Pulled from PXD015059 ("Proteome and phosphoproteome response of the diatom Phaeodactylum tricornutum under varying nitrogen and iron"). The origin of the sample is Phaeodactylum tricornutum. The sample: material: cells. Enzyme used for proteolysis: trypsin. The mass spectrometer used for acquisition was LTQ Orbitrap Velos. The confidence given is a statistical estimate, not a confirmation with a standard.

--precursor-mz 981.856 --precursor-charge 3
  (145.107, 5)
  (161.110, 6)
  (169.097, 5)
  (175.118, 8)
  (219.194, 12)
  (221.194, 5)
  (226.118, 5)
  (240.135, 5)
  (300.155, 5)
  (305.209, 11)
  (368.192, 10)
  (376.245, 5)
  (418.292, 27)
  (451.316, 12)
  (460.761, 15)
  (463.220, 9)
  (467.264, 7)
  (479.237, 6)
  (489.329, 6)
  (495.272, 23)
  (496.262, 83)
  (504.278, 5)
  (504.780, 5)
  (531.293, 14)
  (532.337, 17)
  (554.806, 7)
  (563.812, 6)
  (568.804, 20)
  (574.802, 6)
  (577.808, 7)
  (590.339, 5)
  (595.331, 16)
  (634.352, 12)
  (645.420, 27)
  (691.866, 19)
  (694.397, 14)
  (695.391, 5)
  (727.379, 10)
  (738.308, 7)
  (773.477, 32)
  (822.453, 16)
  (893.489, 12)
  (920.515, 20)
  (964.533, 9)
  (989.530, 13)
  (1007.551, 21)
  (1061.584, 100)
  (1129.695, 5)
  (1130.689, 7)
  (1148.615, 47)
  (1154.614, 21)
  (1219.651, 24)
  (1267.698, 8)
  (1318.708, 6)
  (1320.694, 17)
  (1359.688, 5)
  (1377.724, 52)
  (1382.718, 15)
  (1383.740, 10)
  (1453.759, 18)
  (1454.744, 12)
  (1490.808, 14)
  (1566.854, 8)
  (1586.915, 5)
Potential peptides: {"(+304.21)-LNIQM(+15.99)SFLDALGTASPAAQVVPHSR": 0.99}
Monoisotopic mass: 2942.5591 Da; Matched intensity: 74%; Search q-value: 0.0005; Protein: phosphoribosylaminoimidazole carboxylase (PHATRDRAFT_56626, B7FS21); Position in protein: 44-68; Species: Phaeodactylum tricornutum; Residues the ladder does not order: P22-S24
Peak assignments:
169.097 internal-PA
175.118 y(1)
240.135 internal-PAA
300.155 internal-LDA
305.209 intact tag
368.192 internal-PAAQ
418.292 b(1)
463.220 internal-SFLD
479.237 y(4)-NH3
496.262 y(4)
531.293 y(10)++
532.337 b(2)
574.802 y(11)++
595.331 y(5)
645.420 b(3)
694.397 y(6)
773.477 b(4)
822.453 y(7)
893.489 y(8)
920.515 b(5)
964.533 y(9)
989.530 b(6)-H2O
1007.551 b(6)
1061.584 y(10)
1148.615 y(11)
1154.614 b(7)
1219.651 y(12)
1267.698 b(8)
1320.694 y(13)
1359.688 y(14)-H2O
1377.724 y(14)
1382.718 b(9)
1453.759 b(10)
1490.808 y(15)
1566.854 b(11)